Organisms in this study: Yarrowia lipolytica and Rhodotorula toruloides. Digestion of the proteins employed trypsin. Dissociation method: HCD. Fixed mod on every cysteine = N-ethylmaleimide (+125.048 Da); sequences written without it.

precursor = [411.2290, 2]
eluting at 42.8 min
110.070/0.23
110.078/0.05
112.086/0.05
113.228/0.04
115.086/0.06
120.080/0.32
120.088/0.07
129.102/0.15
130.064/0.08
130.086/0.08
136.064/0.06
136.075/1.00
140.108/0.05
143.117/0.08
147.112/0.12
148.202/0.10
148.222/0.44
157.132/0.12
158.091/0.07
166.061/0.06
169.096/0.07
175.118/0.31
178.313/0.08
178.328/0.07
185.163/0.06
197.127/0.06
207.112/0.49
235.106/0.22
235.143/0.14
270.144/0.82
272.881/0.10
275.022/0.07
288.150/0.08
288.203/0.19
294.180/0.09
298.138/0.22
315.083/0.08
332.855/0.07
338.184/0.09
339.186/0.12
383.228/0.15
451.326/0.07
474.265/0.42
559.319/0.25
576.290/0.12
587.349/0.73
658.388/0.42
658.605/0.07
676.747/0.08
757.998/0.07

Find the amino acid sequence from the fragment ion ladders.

The precursor appears at m/z 411.2290 with charge 2+; its neutral mass is 820.443 Da.

y ions in order from the C-terminus, measured from water plus a proton (19.018):
y1 175.118: +156.100 = R
y2 288.203: +113.085 = L/I
y ion 474.265: +186.062 = a gap (could be W, or A + D, or E + G, in either order)
y ion 587.349: +113.084 = L/I
y ion 658.388: +71.039 = A
MH+ - last y ion: 163.06 = Y

These steps get as far as YAL<186.062>LR, leaving the gaps open. Leu and Ile weigh the same, so both are written L.

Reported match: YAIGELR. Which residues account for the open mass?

GE weighs 186.064, for the gap of 186.062.
Its calculated mass is 820.444 Da, and the precursor gives 820.443.

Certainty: probable, 95%
Assignments: imm. R-NH3 = 112.086; imm. Y = 136.075; y_1-NH3 = 158.091; y_1 = 175.118; a_2 = 207.112; b_2 = 235.106; y_2 = 288.203; y_5(2+) = 294.180; y_4 = 474.265; y_5 = 587.349; y_6 = 658.388